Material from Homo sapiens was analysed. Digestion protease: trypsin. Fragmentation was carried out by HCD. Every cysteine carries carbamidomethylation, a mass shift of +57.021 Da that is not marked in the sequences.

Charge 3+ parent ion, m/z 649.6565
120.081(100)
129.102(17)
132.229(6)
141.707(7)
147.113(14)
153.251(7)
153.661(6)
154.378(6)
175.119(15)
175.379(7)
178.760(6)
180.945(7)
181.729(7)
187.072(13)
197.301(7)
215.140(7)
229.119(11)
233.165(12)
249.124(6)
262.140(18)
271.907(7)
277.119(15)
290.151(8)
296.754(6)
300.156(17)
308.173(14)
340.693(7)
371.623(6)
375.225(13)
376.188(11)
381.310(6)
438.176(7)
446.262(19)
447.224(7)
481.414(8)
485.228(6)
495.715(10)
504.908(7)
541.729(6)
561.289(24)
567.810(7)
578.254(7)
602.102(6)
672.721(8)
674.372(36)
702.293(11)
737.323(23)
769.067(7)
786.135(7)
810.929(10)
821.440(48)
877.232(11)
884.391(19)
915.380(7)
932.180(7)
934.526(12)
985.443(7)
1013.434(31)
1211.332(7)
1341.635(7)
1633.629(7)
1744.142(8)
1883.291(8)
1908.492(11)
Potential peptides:
- IGHENGEFQ(+0.98)IFLDALDK [high]
Modified residues: deamidation on Q9; Chemical formula: C88H131N21O29; Calculated monoisotopic mass: 1945.9422 Da; Matched intensity: 61%; From protein: Carbonic anhydrase 3 (CA3, P07451); Taxon: Homo sapiens; Residues the ladder does not order: I1-H3, E4-E7
Peak annotations:
120.081(100) [imm F]
129.102(17) [y1-H2O]
132.229(6) [?]
141.707(7) [?]
147.113(14) [y1]
153.251(7) [?]
153.661(6) [?]
154.378(6) [?]
175.119(15) [?]
175.379(7) [?]
178.760(6) [?]
180.945(7) [?]
181.729(7) [?]
187.072(13) [internal GE]
197.301(7) [?]
215.140(7) [?]
229.119(11) [internal LD]
233.165(12) [?]
249.124(6) [internal EF-CO]
262.140(18) [y2]
271.907(7) [?]
277.119(15) [internal EF]
290.151(8) [?]
296.754(6) [?]
300.156(17) [internal LDA]
308.173(14) [b3]
340.693(7) [?]
371.623(6) [?]
375.225(13) [y3]
376.188(11) [internal FLD]
381.310(6) [?]
438.176(7) [internal GHEN]
446.262(19) [y4]
447.224(7) [internal FLDA]
481.414(8) [?]
485.228(6) [?]
495.715(10) [?]
504.908(7) [?]
541.729(6) [?]
561.289(24) [y5]
567.810(7) [?]
578.254(7) [?]
602.102(6) [?]
672.721(8) [?]
674.372(36) [y6]
702.293(11) [?]
737.323(23) [b7]
769.067(7) [?]
786.135(7) [?]
810.929(10) [?]
821.440(48) [y7]
877.232(11) [?]
884.391(19) [b8]
915.380(7) [?]
932.180(7) [?]
934.526(12) [y8]
985.443(7) [a9]
1013.434(31) [b9]
1211.332(7) [?]
1341.635(7) [?]
1633.629(7) [?]
1744.142(8) [?]
1883.291(8) [?]
1908.492(11) [?]